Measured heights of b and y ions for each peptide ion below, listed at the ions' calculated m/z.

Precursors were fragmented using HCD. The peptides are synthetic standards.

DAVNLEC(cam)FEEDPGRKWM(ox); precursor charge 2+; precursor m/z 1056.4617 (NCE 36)
166.053;2.0 <y1>
187.071;26.0 <b2>
286.140;26.0 <b3>
352.133;5.0 <y2>
400.183;25.0 <b4>
480.228;4.0 <y3>
513.267;15.0 <b5>
642.309;6.0 <b6>
655.795;1.0 <y10++>
693.350;2.0 <y5>
735.811;4.0 <y11++>
790.403;100.0 <y6>
800.332;3.0 <y12++>
802.340;2.0 <b7>
856.874;3.0 <y13++>
905.430;6.0 <y7>
913.895;4.0 <y14++>
963.430;2.0 <y15++>
973.939;2.0 <b16++>
1034.472;5.0 <y8>
1163.515;5.0 <y9>
1310.583;4.0 <y10>
1470.614;3.0 <y11>

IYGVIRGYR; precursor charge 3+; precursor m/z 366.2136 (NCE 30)
175.119;7.0 <y1>
332.698;2.0 <y5++>
382.232;2.0 <y6++>
395.204;6.0 <y3>
410.743;63.0 <y7++>
492.275;100.0 <y8++>
664.389;2.0 <y5>

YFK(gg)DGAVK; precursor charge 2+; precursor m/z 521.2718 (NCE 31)
147.113;28.0 <y1>
246.181;10.0 <y2>
311.139;12.0 <b2>
317.218;3.0 <y3>
366.206;2.0 <y6++>
374.240;23.0 <y4>
439.740;26.0 <y7++>
489.267;36.0 <y5>
553.277;11.0 <b3>
668.304;2.0 <b4>
731.405;100.0 <y6>
796.362;9.0 <b6>
878.473;53.0 <y7>
895.431;6.0 <b7>